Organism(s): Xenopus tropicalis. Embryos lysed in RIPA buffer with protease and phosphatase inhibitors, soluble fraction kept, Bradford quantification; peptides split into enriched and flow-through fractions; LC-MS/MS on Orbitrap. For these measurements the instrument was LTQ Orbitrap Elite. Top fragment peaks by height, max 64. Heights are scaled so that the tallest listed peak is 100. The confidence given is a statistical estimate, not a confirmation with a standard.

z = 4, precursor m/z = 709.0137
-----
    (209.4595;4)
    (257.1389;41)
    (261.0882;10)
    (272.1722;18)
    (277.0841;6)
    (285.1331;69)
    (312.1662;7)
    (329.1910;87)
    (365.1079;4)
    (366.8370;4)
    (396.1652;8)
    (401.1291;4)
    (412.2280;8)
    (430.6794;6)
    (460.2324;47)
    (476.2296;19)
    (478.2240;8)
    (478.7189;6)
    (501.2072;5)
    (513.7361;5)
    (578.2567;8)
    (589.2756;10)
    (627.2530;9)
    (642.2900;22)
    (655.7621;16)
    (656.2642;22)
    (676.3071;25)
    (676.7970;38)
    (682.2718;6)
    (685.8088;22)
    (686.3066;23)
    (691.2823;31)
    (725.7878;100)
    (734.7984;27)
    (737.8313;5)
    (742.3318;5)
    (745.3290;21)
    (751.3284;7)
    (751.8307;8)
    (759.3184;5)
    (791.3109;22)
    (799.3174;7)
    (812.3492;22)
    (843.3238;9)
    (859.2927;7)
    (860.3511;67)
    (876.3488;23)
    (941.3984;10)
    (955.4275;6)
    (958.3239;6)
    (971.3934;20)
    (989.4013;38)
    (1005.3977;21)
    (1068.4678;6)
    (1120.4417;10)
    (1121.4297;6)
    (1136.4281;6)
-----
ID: HFESTGRAS[Phospho]AEGASM[Oxidation]MEDS[Phospho]SEMGPR
ID confidence: 0.50
Alternative assignments: HFEST[Phospho]GRASAEGASM[Oxidation]MEDS[Phospho]SEMGPR (confidence 0.30); HFES[Phospho]TGRASAEGASM[Oxidation]MEDS[Phospho]SEMGPR (confidence 0.15)
Same sequence; the site is what is uncertain.
Neutral mass: 2832.026 Da
Fragment assignments for the first candidate: 257.1389 (a2), 261.0882 (int ME), 272.1722 (y2), 285.1331 (b2), 312.1662 (y3-NH3), 329.1910 (y3), 396.1652 (b3-H2O), 430.6794 (y8-H3PO4²⁺), 460.2324 (y4), 478.2240 (b9-H3PO4²⁺), 478.7189 (b9-H3PO4²⁺ 13C), 501.2072 (b4), 513.7361 (b10-H3PO4²⁺), 578.2567 (b11-H3PO4²⁺), 589.2756 (y5), 627.2530 (b11²⁺), 642.2900 (b13-H3PO4²⁺), 655.7621 (b12²⁺), 656.2642 (b12²⁺ 13C), 676.3071 (y6), 682.2718 (b13-H2O²⁺), 685.8088 (b14-H3PO4²⁺), 686.3066 (b14-H3PO4²⁺ 13C), 691.2823 (b13²⁺), 725.7878 (b14-H2O²⁺), 734.7984 (b14²⁺), 745.3290 (y7-H3PO4), 759.3184 (b15-H3PO4²⁺), 799.3174 (b15-H2O²⁺), 843.3238 (y7), 860.3511 (y8-H3PO4), 955.4275 (b9-H3PO4), 958.3239 (y8), 989.4013 (y9-H3PO4), 1120.4417 (y10-H3PO4), 1121.4297 (y10-H3PO4 13C)